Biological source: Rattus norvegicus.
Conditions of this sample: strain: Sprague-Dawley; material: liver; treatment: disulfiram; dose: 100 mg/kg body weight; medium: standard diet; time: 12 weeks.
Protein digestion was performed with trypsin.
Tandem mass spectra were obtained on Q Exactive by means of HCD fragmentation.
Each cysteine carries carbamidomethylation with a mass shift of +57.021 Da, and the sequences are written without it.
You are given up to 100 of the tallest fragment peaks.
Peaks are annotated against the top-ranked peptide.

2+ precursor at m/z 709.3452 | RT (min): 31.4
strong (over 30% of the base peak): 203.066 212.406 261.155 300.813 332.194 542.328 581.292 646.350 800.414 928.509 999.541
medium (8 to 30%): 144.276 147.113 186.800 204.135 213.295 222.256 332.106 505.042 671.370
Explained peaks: 147.113 y1 +K, 204.135 y2 +G, 261.155 y3 +G, 332.194 y4 +A, 542.328 y6 +PL, 671.370 y7 +E, 800.414 y8 +E, 928.509 y9 +K, 999.541 y10 +A, 203.066 b2 +SD, 332.106 b3 +E
Top candidate: SDESAKEEPLAGGK [99%]
Chemical formula: C58H96N16O25
Calculated monoisotopic mass: 1416.6733 Da
Mass error: +1.8 ppm
Matched intensity: 62%
Bond coverage: 11 of 13
Source protein: Probable gluconokinase (Idnk, Q32PY9)
Species: Rattus norvegicus
Order not fixed by the main ion series: S1-D2, P9-L10